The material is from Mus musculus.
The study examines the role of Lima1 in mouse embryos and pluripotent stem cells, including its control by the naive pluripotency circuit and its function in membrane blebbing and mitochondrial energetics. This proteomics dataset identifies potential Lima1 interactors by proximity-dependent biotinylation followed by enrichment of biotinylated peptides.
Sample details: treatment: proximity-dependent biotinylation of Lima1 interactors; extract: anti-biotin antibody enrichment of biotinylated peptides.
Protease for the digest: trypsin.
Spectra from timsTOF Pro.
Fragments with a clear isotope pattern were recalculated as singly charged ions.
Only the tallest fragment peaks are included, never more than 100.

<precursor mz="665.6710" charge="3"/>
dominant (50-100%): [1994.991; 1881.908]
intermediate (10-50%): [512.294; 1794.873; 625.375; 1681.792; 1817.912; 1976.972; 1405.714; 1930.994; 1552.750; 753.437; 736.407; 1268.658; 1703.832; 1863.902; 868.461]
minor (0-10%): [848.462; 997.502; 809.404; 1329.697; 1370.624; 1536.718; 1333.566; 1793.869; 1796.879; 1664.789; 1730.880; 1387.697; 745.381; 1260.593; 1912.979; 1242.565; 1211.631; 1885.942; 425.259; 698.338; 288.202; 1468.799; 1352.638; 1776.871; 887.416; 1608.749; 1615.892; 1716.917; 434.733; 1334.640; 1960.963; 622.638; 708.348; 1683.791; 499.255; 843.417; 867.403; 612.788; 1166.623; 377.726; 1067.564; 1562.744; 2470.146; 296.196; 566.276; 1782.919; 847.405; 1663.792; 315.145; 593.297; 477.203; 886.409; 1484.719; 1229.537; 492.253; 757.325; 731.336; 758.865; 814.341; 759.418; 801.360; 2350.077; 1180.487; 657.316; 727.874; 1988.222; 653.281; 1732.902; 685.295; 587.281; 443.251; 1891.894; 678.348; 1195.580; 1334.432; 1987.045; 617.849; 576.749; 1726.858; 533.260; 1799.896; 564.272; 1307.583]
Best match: ISIEM[Oxidation]HGTLEDQLSHLR
Conf.: near certain
Alternative assignments: n/a
Modifications: oxidation on M5 | Error: +1.0 ppm | Intensity explained: 65% | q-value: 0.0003 | Protein's organism: Mus musculus | Observed mass: 1993.991 Da | Order taken from the database: T8-L9, L16-R17
Assignments:
mz,ion
1994.991,p
1881.908,y16
512.294,y4
1794.873,y15
625.375,y5
1681.792,y14
1817.912,y16-CH4SO
1405.714,y12
1552.750,y13
753.437,y6
736.407,y6-NH3
1268.658,y11
1863.902,y16-H2O
868.461,y7
997.502,y8
1370.624,b12
1730.880,y15-CH4SO
1387.697,y12-H2O
1242.565,b11
1211.631,y10
425.259,y3
288.202,y2
1776.871,y15-H2O
434.733,y7²⁺
499.255,y8²⁺
867.403,b8-H2O
296.196,b3-H2O
1663.792,y14-H2O
477.203,internal SIEM[Oxidation]
443.251,b4
564.272,b10²⁺